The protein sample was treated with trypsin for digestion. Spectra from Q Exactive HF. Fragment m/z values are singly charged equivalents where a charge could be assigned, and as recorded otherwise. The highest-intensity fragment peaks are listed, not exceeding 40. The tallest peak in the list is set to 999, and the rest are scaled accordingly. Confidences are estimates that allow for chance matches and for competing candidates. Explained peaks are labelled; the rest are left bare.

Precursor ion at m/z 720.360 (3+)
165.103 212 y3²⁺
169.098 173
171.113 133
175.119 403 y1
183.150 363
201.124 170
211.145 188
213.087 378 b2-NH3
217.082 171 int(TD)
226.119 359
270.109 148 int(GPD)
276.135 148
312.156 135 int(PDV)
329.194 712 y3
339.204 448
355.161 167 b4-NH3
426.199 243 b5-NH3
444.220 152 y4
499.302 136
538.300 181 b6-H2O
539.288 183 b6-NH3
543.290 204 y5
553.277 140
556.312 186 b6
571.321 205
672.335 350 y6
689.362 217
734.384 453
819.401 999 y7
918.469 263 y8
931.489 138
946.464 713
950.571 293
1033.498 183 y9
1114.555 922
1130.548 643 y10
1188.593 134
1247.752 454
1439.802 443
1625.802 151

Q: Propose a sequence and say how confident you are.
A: QTAAALLTDSGPDVFEVDGPR
Match confidence: confident
Lower-ranked matches: none in contention

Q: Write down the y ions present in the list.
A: y1, y3, y4, y5, y6, y7, y8, y9 and y10.

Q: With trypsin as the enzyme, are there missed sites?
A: No missed sites.